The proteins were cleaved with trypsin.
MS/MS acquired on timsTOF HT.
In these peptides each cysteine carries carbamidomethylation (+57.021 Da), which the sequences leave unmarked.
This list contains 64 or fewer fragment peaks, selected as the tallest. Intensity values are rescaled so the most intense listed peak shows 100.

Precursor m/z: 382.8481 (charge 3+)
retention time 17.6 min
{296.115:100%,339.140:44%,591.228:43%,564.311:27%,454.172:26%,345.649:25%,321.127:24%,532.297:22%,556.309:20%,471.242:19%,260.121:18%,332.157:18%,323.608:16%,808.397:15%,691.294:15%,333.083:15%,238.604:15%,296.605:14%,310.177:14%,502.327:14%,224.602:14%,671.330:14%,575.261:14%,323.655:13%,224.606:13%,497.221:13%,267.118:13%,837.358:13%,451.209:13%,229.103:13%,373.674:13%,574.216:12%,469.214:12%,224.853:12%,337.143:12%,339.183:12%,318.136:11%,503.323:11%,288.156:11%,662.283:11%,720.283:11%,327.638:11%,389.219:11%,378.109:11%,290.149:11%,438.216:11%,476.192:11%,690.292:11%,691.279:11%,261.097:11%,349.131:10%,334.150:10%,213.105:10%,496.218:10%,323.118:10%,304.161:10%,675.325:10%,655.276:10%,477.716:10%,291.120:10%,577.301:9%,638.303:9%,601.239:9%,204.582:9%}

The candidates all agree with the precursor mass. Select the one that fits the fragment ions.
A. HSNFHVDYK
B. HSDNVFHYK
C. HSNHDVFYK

Which one? C, HSNHDVFYK. The b and y ion matches total 5 for A, 3 for B and 12 for C.

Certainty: 98%
Fragment matches:
b4 2+: 238.604
b5 2+: 296.115
y2: 310.177
b3-H2O: 321.127
b6-NH3 2+: 337.143
b3: 339.140
b6 2+: 345.649
b4: 476.192
y4: 556.309
b5: 591.228
y5: 671.330
b6: 690.292
y6: 808.397
b7: 837.358